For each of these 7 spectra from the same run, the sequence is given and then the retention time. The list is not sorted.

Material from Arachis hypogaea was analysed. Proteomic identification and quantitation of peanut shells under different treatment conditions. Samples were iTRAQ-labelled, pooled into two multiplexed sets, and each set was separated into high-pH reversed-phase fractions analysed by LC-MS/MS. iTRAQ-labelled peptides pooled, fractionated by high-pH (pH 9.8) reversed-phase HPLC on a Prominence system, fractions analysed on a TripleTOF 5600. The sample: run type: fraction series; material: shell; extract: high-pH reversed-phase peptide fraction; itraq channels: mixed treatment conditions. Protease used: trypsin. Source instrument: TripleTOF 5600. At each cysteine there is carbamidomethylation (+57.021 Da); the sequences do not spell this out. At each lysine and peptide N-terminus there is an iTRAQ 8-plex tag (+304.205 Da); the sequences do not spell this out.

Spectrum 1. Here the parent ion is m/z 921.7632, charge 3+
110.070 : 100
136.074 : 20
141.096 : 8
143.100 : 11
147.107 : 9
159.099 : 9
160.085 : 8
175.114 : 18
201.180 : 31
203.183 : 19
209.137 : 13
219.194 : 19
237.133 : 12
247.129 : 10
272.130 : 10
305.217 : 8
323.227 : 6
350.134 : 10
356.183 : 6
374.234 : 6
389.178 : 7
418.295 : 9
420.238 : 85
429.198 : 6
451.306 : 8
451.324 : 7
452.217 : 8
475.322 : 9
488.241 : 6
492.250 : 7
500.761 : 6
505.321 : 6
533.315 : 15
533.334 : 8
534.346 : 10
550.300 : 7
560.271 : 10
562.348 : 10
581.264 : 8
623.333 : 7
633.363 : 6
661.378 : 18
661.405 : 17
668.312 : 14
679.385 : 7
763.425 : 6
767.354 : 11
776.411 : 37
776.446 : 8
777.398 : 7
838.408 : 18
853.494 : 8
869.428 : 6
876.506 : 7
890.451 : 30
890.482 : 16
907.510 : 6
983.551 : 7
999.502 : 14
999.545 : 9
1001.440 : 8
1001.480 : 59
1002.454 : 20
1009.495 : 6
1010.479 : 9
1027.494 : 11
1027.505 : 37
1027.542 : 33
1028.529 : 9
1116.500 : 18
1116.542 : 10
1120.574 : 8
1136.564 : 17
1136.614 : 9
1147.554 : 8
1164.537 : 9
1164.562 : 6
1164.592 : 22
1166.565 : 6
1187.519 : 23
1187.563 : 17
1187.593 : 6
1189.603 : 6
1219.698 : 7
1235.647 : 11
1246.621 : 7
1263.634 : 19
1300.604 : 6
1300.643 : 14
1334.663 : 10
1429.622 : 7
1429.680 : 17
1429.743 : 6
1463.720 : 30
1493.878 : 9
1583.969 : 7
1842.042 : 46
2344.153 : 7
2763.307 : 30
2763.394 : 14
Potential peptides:
- DLQN[Deamidated]NHHVAEIADYAVSEYNR (confidence 0.95)
Assignments:
452.217	y3
581.264	y4
668.312	y5
767.354	y6
838.408	y7
1001.480	y8
1116.500	y9
1187.519	y10
1300.604	y11
1429.680	y12
420.238	b1
533.315	b2
661.378	b3
776.411	b4
890.451	b5
1027.505	b6
1164.562	b7
1263.634	b8
1334.663	b9
1463.720	b10
272.130	y2-NH3
1009.495	b6-H2O
1010.479	b6-NH3
1147.554	b7-NH3
1246.621	b8-NH3
505.321	a2
1136.564	a7
2763.307	p
209.137	internal HV-CO
237.133	internal HV
350.134	internal ADY
429.198	internal EIAD
110.070	imm H
136.074	imm Y
Recorded at 28.8 min

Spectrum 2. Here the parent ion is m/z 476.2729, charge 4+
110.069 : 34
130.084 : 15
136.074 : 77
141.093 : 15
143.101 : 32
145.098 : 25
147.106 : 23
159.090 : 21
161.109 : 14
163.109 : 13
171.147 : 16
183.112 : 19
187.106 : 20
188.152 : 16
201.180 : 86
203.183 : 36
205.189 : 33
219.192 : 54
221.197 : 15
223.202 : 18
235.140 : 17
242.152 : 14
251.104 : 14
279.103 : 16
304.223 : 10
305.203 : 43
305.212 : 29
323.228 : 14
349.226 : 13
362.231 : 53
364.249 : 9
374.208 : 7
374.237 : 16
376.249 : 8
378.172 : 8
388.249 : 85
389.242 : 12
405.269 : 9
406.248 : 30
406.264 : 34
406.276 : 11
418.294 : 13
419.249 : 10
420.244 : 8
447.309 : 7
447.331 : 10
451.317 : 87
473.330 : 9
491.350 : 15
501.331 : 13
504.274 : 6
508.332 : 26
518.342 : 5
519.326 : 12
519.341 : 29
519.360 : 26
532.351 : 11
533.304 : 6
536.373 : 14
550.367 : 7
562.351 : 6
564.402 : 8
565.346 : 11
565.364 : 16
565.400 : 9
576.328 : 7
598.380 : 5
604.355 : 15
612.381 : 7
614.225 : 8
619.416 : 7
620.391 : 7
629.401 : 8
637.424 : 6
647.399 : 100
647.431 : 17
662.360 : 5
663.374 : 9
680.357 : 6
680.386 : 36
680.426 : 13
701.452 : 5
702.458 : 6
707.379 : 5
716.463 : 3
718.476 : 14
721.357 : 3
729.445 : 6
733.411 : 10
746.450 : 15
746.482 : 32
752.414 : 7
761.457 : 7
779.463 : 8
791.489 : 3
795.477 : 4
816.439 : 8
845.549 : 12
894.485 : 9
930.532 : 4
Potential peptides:
- TLQVVYDVN[Deamidated]GGK (confidence 0.99)
Assignments:
451.317	y1
508.332	y2
565.364	y3
680.386	y4
779.463	y5
894.485	y6
406.264	b1
519.341	b2
647.399	b3
746.482	b4
845.549	b5
663.374	y4-NH3
501.331	b2-H2O
629.401	b3-H2O
729.445	b4-NH3
491.350	a2
619.416	a3
718.476	a4
136.074	imm Y
305.212	tag ion
Recorded at 20.7 min

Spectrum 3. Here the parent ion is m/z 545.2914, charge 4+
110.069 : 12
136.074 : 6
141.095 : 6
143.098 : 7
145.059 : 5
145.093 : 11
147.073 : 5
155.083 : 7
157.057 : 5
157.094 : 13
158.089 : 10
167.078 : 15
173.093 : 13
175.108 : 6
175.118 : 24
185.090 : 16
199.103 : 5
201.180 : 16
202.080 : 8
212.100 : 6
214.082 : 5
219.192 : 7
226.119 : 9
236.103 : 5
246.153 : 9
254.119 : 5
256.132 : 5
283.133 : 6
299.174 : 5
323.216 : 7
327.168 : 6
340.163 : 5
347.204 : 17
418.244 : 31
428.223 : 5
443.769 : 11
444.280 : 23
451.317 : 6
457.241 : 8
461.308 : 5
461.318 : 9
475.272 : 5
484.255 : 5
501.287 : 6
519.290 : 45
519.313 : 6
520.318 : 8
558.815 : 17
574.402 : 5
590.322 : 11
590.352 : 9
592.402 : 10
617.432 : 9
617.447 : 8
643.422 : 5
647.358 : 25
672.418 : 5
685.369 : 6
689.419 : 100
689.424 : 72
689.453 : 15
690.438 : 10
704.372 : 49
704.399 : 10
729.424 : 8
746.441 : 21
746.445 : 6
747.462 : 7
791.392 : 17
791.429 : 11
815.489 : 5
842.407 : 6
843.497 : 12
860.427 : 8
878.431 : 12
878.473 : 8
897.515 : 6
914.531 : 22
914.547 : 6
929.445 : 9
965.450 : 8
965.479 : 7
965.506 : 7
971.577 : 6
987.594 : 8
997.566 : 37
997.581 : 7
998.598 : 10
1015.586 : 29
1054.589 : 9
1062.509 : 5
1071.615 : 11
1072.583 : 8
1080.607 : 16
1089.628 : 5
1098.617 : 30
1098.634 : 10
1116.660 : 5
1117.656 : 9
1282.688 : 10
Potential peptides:
- RLN[Deamidated]GPATTPSSSGGATATAR (confidence 0.98)
Assignments:
175.118	y1
246.153	y2
347.204	y3
418.244	y4
519.290	y5
590.322	y6
647.358	y7
704.372	y8
791.392	y9
878.431	y10
965.479	y11
1062.509	y12
461.318	b1
574.402	b2
689.424	b3
746.445	b4
843.497	b5
914.531	b6
1015.586	b7
558.815	b8^2+
501.287	y5-H2O
860.427	y10-H2O
729.424	b4-NH3
897.515	b6-NH3
997.566	b7-H2O
1098.617	b8-H2O
1282.688	b10-H2O
685.369	b11-H2O^2+
145.059	internal SG
155.083	internal GP
173.093	internal AT
185.090	internal PS
202.080	internal SGG
226.119	internal GPA
327.168	internal GPAT
Recorded at 4.9 min

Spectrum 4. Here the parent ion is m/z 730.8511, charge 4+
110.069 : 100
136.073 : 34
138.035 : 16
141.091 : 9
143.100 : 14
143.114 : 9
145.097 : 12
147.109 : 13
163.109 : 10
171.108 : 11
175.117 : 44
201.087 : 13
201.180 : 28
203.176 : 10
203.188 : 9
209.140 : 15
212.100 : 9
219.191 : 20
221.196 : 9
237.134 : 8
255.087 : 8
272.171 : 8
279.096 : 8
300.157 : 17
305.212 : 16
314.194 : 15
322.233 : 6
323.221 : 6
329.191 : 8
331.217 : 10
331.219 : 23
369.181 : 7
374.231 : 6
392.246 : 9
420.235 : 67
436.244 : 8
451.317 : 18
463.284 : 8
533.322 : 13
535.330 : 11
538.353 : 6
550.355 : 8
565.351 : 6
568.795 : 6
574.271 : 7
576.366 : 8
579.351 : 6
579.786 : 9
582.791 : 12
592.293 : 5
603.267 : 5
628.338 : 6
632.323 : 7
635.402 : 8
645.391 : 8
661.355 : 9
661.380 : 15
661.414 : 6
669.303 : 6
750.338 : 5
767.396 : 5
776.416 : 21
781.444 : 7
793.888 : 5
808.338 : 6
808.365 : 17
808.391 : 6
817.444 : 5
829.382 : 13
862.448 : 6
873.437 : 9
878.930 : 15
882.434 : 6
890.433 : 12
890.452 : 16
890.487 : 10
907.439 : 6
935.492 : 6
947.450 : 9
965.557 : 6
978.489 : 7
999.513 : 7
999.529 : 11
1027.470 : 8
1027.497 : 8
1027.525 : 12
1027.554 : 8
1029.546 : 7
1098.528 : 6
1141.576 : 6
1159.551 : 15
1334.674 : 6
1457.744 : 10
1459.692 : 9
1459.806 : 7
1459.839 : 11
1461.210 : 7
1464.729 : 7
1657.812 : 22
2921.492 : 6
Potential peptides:
- DLQN[Deamidated]NHHVAEIADYAVSEYN[Deamidated]RR (confidence 0.85)
- DLQNN[Deamidated]HHVAEIADYAVSEYN[Deamidated]RR (confidence 0.10)
Assignments (first sequence):
175.117	y1
331.219	y2
579.786	y9^2+
793.888	y13^2+
1657.812	y14
829.382	y14^2+
878.930	y15^2+
947.450	y16^2+
420.235	b1
533.322	b2
661.380	b3
776.416	b4
890.452	b5
1027.525	b6
582.791	b7^2+
632.323	b8^2+
1334.674	b9
314.194	y2-NH3
592.293	y4-NH3
808.365	y6-NH3
907.439	y7-NH3
873.437	b5-NH3
574.271	b7-NH3^2+
392.246	a1
999.513	a6
201.087	internal AE
209.140	internal HV-CO
237.134	internal HV
279.096	internal DY
300.157	internal VAE
110.069	imm H
136.073	imm Y
305.212	tag ion
Recorded at 29.1 min

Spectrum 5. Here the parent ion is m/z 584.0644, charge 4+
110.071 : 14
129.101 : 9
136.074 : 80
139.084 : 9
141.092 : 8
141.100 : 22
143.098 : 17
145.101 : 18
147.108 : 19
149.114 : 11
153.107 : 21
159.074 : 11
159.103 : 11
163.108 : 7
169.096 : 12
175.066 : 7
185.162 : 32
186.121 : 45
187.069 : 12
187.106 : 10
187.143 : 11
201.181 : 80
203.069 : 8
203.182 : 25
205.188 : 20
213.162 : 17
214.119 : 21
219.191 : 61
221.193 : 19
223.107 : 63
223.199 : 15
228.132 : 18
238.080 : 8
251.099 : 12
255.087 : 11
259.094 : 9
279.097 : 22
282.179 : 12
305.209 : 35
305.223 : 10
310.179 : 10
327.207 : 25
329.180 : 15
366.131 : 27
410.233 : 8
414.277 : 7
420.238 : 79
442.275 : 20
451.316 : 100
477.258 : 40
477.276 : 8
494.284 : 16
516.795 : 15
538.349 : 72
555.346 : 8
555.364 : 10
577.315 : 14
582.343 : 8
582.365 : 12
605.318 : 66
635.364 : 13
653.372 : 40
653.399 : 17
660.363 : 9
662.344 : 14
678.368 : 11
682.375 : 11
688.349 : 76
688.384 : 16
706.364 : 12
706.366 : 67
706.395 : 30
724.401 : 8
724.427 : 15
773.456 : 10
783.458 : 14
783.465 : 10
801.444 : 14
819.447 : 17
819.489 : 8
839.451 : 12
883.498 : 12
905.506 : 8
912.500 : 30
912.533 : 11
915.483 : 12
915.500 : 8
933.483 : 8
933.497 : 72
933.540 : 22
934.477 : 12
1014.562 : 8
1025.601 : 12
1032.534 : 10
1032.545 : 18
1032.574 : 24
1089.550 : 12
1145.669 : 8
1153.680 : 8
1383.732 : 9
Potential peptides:
- N[Deamidated]GQTLNVLVSYDAN[Deamidated]SK (confidence 0.95)
Assignments:
451.316	y1
538.349	y2
653.372	y3
724.427	y4
839.451	y5
1089.550	y7
420.238	b1
477.258	b2
605.318	b3
706.366	b4
819.447	b5
933.497	b6
1032.574	b7
1145.669	b8
635.364	y3-H2O
706.395	y4-H2O
1383.732	y10-NH3
688.349	b4-H2O
801.444	b5-H2O
915.483	b6-H2O
1014.562	b7-H2O
577.315	a3
678.368	a4
169.096	internal VS-H2O
186.121	internal NV-CO
187.069	internal DA
187.106	internal VS
214.119	internal NV
228.132	internal LN
279.097	internal YD
329.180	internal TLN
366.131	internal SYD
136.074	imm Y
Recorded at 34.2 min

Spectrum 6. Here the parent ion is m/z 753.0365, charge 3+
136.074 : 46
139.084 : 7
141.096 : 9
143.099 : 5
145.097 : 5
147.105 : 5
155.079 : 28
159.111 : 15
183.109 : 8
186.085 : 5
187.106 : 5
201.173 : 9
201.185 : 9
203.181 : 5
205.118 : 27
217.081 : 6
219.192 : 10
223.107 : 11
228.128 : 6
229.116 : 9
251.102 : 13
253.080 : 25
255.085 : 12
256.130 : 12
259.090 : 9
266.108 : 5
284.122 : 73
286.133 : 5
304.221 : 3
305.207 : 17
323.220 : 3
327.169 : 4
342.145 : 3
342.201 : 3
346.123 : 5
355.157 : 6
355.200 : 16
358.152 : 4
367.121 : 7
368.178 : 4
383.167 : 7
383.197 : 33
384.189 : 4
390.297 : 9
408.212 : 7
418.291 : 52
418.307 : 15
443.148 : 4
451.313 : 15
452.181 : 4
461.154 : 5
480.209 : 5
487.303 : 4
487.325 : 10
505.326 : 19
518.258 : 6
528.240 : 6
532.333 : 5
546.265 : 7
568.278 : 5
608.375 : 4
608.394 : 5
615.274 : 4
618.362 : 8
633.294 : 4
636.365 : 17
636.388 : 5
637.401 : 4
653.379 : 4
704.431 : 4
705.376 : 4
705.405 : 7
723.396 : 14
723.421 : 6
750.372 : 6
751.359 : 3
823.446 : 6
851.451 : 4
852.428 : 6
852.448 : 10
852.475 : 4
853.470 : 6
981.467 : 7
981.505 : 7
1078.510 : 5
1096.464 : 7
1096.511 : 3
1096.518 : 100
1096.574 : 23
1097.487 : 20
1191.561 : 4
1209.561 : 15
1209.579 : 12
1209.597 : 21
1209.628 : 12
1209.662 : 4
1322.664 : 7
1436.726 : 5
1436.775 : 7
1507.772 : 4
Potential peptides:
- ISMSEEDLLNAPGEVYSV (confidence 0.99)
Assignments:
205.118	y2
368.178	y3
750.372	y7
418.291	b1
505.326	b2
636.365	b3
723.396	b4
852.448	b5
981.505	b6
1096.511	b7
1209.597	b8
1322.664	b9
1436.726	b10
1507.772	b11
187.106	y2-H2O
487.325	b2-H2O
618.362	b3-H2O
1078.510	b7-H2O
390.297	a1
608.375	a3
284.122	internal PGE
342.201	internal DLL
346.123	internal SEE
355.157	internal APGE
461.154	internal SEED
136.074	imm Y
Recorded at 48.6 min

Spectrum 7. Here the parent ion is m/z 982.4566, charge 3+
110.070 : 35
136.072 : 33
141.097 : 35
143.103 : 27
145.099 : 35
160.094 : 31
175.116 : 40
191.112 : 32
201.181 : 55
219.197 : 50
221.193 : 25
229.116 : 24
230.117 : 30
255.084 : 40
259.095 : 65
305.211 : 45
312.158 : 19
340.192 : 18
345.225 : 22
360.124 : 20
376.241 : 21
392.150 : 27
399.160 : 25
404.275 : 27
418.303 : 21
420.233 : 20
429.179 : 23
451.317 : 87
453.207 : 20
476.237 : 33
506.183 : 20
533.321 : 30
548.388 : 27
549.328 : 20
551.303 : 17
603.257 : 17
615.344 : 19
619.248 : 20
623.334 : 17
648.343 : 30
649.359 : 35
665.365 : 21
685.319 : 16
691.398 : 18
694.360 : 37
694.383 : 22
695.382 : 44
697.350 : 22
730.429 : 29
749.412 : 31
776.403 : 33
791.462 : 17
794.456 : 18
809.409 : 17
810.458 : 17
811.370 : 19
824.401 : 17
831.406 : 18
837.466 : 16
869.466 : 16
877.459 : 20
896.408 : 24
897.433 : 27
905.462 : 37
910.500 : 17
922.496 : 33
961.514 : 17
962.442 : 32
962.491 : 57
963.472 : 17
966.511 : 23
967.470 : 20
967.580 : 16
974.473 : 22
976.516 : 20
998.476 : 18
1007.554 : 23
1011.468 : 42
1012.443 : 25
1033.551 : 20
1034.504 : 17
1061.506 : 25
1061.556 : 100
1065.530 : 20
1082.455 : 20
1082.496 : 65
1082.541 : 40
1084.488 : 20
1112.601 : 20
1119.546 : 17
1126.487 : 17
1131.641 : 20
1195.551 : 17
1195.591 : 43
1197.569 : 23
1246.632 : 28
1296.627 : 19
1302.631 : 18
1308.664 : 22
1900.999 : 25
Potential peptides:
- VEN[Deamidated]QEGVANFDEILAN[Deamidated]SDAFMVAR (confidence 0.95)
Assignments:
175.116	y1
345.225	y3
623.334	y5
694.360	y6
809.409	y7
1011.468	y9
1082.496	y10
1195.591	y11
1308.664	y12
404.275	b1
533.321	b2
648.343	b3
776.403	b4
905.462	b5
962.491	b6
1061.556	b7
1246.632	b9
877.459	a5
1033.551	a7
305.211	tag ion
Recorded at 51.7 min